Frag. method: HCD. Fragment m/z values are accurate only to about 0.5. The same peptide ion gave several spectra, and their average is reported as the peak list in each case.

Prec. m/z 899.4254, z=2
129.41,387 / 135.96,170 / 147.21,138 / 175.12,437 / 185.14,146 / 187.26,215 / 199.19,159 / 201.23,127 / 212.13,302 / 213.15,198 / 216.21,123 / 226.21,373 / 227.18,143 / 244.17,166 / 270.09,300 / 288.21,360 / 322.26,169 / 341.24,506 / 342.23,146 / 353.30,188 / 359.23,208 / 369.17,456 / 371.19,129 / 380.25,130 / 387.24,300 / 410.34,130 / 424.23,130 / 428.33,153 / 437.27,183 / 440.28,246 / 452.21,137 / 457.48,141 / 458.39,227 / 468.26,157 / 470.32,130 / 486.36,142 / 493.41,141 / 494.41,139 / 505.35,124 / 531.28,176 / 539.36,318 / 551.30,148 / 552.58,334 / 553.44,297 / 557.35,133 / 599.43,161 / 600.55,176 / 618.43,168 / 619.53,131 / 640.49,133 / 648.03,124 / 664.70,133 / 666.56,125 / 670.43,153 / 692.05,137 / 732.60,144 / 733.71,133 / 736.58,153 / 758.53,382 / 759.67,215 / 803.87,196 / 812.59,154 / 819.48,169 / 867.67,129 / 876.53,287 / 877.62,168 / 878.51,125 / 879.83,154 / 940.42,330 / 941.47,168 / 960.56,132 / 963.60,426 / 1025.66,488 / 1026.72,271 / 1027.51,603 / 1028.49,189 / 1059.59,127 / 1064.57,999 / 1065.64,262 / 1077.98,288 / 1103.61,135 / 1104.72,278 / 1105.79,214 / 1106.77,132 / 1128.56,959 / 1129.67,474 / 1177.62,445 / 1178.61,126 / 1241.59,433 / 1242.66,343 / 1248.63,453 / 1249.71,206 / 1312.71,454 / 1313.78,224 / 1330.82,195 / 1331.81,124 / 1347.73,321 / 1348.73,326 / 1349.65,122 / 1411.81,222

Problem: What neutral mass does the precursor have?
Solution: 1796.836 Da, obtained as 2 × (m/z − 1.00728).

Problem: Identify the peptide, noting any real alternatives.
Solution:
1. GETVVAITSGANM(ox)NFDR (99%)

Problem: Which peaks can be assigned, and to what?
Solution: 175.12 (y1); 437.27 (y3); 551.30 (y4); 940.42 (y8); 1027.51 (y9); 1128.56 (y10); 1241.59 (y11); 1312.71 (y12); 1411.81 (y13); 187.26 (b2); 288.21 (b3); 387.24 (b4); 486.36 (b5); 557.35 (b6); 670.43 (b7); 270.09 (b3-H2O); 369.17 (b4-H2O); 468.26 (b5-H2O); 539.36 (b6-H2O); 359.23 (a4); 458.39 (a5); 941.47 (y8 M+1); 1028.49 (y9 M+1); 1129.67 (y10 M+1); 1242.66 (y11 M+1); 1313.78 (y12 M+1)

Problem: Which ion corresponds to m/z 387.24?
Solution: What appears at m/z 387.24 is b4, namely the first 4 residues (GETV), charge 1+.

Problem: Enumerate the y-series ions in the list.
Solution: y1, y3, y4, y8, y9, y10, y11, y12 and y13.

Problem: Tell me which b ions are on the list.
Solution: b2, b3, b4, b5, b6 and b7.